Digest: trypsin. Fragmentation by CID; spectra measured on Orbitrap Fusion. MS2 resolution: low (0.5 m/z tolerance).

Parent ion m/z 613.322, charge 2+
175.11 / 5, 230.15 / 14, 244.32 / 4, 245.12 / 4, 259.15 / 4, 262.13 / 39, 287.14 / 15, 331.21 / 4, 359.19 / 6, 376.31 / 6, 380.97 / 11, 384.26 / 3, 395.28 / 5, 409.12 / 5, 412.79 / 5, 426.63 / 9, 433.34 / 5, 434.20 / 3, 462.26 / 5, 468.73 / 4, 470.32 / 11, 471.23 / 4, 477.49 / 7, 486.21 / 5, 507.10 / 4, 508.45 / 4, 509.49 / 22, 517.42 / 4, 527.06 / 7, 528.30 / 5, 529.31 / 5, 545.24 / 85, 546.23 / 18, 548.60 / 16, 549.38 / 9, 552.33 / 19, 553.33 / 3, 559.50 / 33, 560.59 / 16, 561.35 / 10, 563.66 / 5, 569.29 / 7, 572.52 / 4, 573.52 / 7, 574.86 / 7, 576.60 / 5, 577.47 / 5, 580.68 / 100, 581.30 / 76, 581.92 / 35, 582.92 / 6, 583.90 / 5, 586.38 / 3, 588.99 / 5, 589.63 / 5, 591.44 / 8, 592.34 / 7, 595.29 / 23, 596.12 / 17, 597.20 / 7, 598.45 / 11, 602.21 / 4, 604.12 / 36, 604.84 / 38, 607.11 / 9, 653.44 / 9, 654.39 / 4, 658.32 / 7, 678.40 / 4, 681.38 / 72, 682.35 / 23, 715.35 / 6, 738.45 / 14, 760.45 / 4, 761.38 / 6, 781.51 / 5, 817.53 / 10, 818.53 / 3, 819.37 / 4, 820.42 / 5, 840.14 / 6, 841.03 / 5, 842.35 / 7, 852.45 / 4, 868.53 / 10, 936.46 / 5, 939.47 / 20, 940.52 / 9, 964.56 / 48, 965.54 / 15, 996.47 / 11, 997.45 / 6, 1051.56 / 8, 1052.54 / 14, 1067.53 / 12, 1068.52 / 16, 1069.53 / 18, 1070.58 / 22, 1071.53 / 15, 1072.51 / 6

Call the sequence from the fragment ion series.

The precursor sits at m/z 613.322 with charge 2+, so the neutral mass is 1224.629 Da.

y fragments, read from the C-terminus, starting with one water and one proton (19.018):
y1 175.11: +156.09 = R
y2 262.13: +87.02 = S
y(n) 545.24: +283.11 = a mass that would fit P + W
y(n) 842.35: +297.11 = a mass that would fit C(+57.02) + H
y(n) 939.47: +97.12 = P
From the final y ion to the whole peptide (MH+): 286.17 = G with the terminal +229.16

b ions in order from the N-terminus, measured from a proton (1.007):
b1 287.14: +286.13 = G with the terminal +229.16
b2 384.26: +97.12 = P
b4 552.33: +168.07 = a mass that would fit A + P
b5 681.38: +129.05 = E
b6 738.45: +57.07 = G
b8 964.56: +226.11 = a mass that would fit E + P, or L/I + L/I
b9 1051.56: +87.00 = S
(MH+ - H2O) less the final b ion: 156.07 = R

Together the steps give [TMT6plex]-GP<gap 168.07>EG<gap 226.11>SR, with each open stretch written as its mass.

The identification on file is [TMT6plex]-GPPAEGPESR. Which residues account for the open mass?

PA accounts for the 168.07 gap (calc. 168.090).
PE accounts for the 226.11 gap (calc. 226.095).
Its calculated mass is 1224.630 Da, and the precursor gives 1224.629.

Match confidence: confident, 99%
Interpreted peaks: y1 = 175.11 | y2-NH3 = 245.12 | a1 = 259.15 | y2 = 262.13 | b1 = 287.14 | b2 = 384.26 | y9 2+ or y4-H2O = 470.32 | y5 = 545.24 | y5 M+1 = 546.23 | b4 = 552.33 | b4 M+1 = 553.33 | p-H2O 2+ = 604.12 | b5 = 681.38 | b5 M+1 = 682.35 | b6 = 738.45 | b7-H2O = 817.53 | b7-H2O M+1 = 818.53 | y8 = 842.35 | a8 = 936.46 | y9 = 939.47 | y9 M+1 = 940.52 | b8 = 964.56 | b8 M+1 = 965.54 | b9 = 1051.56